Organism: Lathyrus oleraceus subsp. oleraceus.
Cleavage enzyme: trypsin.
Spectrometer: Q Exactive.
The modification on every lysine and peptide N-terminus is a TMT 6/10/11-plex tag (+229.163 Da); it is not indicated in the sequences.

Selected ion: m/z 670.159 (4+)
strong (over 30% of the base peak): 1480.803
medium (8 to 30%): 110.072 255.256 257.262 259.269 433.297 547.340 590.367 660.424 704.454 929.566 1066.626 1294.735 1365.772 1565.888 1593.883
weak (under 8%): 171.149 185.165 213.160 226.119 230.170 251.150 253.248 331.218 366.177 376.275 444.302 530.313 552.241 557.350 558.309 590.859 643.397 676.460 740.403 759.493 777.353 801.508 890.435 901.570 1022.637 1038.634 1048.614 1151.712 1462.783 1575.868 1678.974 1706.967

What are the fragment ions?
* 376.28 = y_1 +K
* 433.30 = y_2 +G
* 547.34 = y_3 +N
* 660.42 = y_4 +L
* 759.49 = y_5 +V
* 331.22 = b_1 +T
* 444.30 = b_2 +I
* 704.45 = b_4 +FL
* 801.51 = b_5 +P
* 929.57 = b_6 +Q
* 1066.63 = b_7 +H
* 1294.74 = b_9 +ID
* 1365.77 = b_10 +A
* 1480.80 = b_11 +D
* 1593.88 = b_12 +L
* 1706.97 = b_13 +I
* 530.31 = y_3-NH3
* 643.40 = y_4-NH3
* 1048.61 = b_7-H2O
* 1462.78 = b_11-H2O
* 1575.87 = b_12-H2O
* 676.46 = a_4
* 901.57 = a_6
* 1038.63 = a_7
* 1565.89 = a_12
* 1678.97 = a_13
* 185.17 = int LV-CO
* 213.16 = int LV
* 226.12 = int PQ
* 251.15 = int HI
* 366.18 = int HID
* 110.07 = imm(H)
* 230.17 = cleaved tag

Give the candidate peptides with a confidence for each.
  TIFLPQHIDADLILVVLNGK, probability 0.99

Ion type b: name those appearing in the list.
b1, b2, b4, b5, b6, b7, b9, b10, b11, b12 and b13.

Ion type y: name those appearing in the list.
y1, y2, y3, y4 and y5.

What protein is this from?
Convicilin (CVCA, P13915, Pisum sativum), residues 203 to 222 (not unique: other genes encoding it, 3).